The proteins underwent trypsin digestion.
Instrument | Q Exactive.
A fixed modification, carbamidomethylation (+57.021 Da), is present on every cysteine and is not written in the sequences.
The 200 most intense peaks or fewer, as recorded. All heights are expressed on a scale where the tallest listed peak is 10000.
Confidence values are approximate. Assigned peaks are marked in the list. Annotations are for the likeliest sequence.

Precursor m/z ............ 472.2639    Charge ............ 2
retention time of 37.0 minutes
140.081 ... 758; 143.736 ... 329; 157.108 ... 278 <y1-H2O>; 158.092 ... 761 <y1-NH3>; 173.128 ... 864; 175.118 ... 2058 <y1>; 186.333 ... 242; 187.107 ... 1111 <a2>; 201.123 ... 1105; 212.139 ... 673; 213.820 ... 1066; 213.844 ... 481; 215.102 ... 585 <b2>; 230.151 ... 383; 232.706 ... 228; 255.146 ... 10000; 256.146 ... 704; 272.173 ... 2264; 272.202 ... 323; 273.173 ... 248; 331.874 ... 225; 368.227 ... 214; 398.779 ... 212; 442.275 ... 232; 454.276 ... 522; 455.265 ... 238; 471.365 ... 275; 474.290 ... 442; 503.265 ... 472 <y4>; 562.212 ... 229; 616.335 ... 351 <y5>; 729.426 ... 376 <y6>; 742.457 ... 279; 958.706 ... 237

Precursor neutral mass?
First m/z − 1.00728, then × 2: 942.513 Da.

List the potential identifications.
DVLLQAER [98%]

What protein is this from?
ESX-5 secretion system protein EccD5 (eccD5, P9WNP9), residues 348 to 355.

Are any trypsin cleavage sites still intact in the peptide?
No, none.